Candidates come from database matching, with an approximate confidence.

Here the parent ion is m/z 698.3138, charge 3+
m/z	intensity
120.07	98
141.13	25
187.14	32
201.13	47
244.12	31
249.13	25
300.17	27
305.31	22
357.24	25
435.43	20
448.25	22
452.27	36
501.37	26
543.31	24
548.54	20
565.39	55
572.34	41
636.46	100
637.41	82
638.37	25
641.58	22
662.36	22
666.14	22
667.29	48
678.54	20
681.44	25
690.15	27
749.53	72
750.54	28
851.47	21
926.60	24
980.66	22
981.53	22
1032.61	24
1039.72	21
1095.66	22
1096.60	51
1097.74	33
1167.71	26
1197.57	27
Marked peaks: 305.31: y3 +TGK, 452.27: y4 +M(ox), 565.39: y5 +L, 636.46: y6 +A, 749.53: y7 +L, 187.14: b2 +AD, 448.25: b4 +C(cam)T, 662.36: b6 +IT, 1197.57: b11, 543.31: b5-H2O, 120.07: F immonium, 750.54: y7 isotope
Top hit: ADC(cam)TITM(ox)ADSDFLALM(ox)TGK
Probability: 99%
Formula: C86H141N21O33S3 | Monoisotopic mass: 2091.9163 Da | Mass error: +1.6 ppm | Intensity explained: 39% | Cleavages seen: 9 of 18 | Neutral mass: 2091.920 Da

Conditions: Digestion was done with trypsin. What were the spectra measured on? Orbitrap Eclipse. Fragment m/z values are accurate only to about 0.5.